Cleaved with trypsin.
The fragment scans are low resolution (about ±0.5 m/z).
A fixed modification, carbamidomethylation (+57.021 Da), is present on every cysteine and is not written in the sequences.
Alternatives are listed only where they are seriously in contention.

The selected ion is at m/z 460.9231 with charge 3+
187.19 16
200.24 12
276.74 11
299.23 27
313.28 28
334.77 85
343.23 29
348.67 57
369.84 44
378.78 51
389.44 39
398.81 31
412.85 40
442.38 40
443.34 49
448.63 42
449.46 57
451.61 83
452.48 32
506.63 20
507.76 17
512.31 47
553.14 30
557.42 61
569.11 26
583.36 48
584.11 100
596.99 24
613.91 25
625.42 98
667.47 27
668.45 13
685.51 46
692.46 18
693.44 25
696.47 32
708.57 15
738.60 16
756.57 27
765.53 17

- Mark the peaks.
  m/z 557.42: y5
m/z 685.51: y6 +Q
m/z 343.23: y6^2
m/z 756.57: y7 +A
m/z 378.78: y7^2
m/z 200.24: b4^2
m/z 512.31: b5 +I
m/z 625.42: b6 +I
m/z 313.28: b6^2
m/z 696.47: b7 +A
m/z 348.67: b7^2
m/z 412.85: b8^2 +Q
m/z 613.91: b12^2
m/z 667.47: y6-H2O
m/z 668.45: y6-H2O iso1

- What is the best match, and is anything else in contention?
  FHGGIIAQSMLAK(+8.01)
Confidence in the match: 99%
Competing matches: none found

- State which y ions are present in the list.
  y5, y6 and y7.

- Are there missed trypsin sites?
  None were missed.

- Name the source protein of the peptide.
  Pyridine nucleotide-disulphide oxidoreductase (NWMN_1388, A0A0H3K8L5), residues 309 to 321.